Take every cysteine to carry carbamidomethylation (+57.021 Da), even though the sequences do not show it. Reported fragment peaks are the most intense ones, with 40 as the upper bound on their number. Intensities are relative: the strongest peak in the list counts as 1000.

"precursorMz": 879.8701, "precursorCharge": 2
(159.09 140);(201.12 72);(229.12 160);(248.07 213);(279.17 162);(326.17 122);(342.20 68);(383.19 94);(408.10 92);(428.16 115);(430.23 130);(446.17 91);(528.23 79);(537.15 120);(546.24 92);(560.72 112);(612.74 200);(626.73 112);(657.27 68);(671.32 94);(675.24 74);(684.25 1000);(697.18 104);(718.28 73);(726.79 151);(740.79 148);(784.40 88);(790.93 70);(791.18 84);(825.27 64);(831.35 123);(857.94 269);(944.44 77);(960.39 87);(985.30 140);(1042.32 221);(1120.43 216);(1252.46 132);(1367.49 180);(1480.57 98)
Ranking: {"SCCECKCGPIDLLF": 0.99}
Formula: C72H115N19O24S4 | Error: +0.6 ppm | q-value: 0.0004 | Taxon: Homo sapiens
Peak annotations:
* 201.12 = int ID-CO
* 229.12 = int ID
* 248.07 = b2
* 279.17 = y2
* 326.17 = int PID
* 342.20 = int IDL
* 383.19 = int GPID
* 408.10 = b3
* 537.15 = b4
* 626.73 = b10^2
* 675.24 = b11-H2O^2
* 684.25 = b11^2
* 697.18 = b5
* 740.79 = b12^2
* 825.27 = b6
* 985.30 = b7
* 1042.32 = b8
* 1252.46 = b10
* 1367.49 = b11
* 1480.57 = b12

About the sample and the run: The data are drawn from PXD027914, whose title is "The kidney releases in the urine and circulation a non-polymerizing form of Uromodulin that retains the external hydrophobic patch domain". Species of origin: Homo sapiens. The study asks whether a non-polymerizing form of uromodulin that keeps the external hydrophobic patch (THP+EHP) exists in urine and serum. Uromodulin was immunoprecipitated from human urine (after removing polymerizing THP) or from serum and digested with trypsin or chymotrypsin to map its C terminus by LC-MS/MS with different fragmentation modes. Proteins were subjected to digestion with chymotrypsin. The peptide ions were fragmented by HCD.